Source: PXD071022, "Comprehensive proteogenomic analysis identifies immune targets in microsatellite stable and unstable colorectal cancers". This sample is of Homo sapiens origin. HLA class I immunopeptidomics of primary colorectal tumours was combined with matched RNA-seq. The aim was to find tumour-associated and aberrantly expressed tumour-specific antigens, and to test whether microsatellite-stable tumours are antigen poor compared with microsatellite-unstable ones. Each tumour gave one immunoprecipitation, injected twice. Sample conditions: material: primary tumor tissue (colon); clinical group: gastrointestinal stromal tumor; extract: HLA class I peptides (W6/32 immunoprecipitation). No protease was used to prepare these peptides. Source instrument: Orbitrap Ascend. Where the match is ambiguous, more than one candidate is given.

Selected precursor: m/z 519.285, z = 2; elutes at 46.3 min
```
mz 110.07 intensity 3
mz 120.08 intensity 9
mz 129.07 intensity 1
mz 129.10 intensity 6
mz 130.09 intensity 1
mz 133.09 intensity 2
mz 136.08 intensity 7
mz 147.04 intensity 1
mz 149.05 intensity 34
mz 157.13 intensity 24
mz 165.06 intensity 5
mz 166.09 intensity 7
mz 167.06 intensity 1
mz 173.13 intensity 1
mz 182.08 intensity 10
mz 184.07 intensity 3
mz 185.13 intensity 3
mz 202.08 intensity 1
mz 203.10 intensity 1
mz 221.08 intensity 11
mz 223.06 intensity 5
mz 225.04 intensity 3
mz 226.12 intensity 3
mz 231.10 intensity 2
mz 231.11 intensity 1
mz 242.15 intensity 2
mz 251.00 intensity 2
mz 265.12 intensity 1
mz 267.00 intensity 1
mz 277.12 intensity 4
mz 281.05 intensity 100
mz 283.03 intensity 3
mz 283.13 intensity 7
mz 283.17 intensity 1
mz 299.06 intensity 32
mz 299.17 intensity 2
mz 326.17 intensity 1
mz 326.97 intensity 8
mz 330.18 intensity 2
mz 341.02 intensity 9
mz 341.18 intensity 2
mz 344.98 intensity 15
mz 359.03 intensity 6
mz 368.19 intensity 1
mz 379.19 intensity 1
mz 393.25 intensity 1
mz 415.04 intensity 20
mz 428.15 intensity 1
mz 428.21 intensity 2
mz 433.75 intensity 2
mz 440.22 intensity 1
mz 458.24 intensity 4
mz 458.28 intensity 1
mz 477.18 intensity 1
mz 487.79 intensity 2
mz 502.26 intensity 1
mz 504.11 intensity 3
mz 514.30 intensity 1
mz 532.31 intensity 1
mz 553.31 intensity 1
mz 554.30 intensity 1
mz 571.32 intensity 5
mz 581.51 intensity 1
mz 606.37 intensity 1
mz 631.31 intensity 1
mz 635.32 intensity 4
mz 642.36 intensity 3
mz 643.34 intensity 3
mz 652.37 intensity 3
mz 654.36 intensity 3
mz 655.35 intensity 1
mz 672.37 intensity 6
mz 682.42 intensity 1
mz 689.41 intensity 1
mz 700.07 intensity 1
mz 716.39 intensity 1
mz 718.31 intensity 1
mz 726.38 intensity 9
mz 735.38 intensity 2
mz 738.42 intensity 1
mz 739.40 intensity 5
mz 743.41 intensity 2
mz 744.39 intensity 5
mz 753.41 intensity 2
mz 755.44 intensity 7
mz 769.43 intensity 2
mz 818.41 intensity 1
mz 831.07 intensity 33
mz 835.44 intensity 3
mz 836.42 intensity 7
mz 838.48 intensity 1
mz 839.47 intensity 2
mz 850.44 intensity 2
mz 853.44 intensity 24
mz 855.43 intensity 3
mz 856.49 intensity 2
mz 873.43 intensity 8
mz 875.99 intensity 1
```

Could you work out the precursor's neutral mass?
1036.555 Da, the result of (m/z minus 1.00728) times 2.

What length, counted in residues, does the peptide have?
A total of 9 residues.

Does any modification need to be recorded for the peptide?
Modifications to report: none.

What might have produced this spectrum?
AINSKQLTY
Posterior probability: 99%

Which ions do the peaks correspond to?
mz,ion
136.08,imm(Y)
157.13,a2
182.08,y1
185.13,b2
265.12,y2-H2O
283.13,y2
299.17,b3
330.18,int(NSK)
368.19,b4-H2O
458.24,int(NSKQ)
514.30,b5
642.36,b6
652.37,y5
738.42,b7-NH3
739.40,y6
755.44,b7
835.44,y7-H2O
836.42,y7-NH3
838.48,b8-H2O
839.47,b8-NH3
853.44,y7
856.49,b8

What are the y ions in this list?
y1, y2, y5, y6 and y7.

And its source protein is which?
Protein tyrosine phosphatase type IVA 3 (PTP4A3, O75365), residues 140 to 148.